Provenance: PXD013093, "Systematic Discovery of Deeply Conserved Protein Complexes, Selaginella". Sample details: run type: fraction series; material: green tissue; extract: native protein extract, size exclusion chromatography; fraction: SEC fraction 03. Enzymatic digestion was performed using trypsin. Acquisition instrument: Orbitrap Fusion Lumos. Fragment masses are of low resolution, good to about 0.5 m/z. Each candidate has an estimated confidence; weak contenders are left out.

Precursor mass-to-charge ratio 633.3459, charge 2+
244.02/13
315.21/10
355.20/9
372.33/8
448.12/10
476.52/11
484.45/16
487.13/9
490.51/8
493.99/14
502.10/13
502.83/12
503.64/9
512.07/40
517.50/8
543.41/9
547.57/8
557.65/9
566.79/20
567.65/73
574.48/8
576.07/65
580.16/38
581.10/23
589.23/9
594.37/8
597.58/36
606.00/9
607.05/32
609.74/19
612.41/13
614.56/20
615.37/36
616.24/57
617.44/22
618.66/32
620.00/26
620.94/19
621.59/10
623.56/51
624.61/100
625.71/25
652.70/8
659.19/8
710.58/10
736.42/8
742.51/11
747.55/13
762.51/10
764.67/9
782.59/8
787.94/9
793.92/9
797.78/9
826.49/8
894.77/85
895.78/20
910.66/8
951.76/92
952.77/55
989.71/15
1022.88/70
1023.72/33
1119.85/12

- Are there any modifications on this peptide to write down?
  None to report.

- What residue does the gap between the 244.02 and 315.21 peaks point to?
  Spacing 71.19 -> alanine (A), residue mass 71.04.

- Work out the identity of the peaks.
  - 624.61: p-H2O^2
- 951.76: y9
- 894.77: y8
- 1022.88: y10
- 576.07: y11^2
- 952.77: y9+i
- 512.07: y10^2
- 597.58: y5
- 1023.72: y10+i
- 895.78: y8+i
- 484.45: y4
- 989.71: b10-NH3
- 244.02: b2
- 1119.85: b11
- 476.52: y9^2
- 710.58: y6
- 448.12: y8^2
- 315.21: b3
- 764.67: b8-H2O
- 355.20: b4-NH3
- 797.78: y7
- 652.70: b7-NH3
- 782.59: b8
- 372.33: b4

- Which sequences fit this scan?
  DQAGPSLLSHLK
Chance of being right: 0.99

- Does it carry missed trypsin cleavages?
  No.

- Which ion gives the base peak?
  Peak at m/z 624.61, assigned p-H2O^2: the whole peptide after loss of water.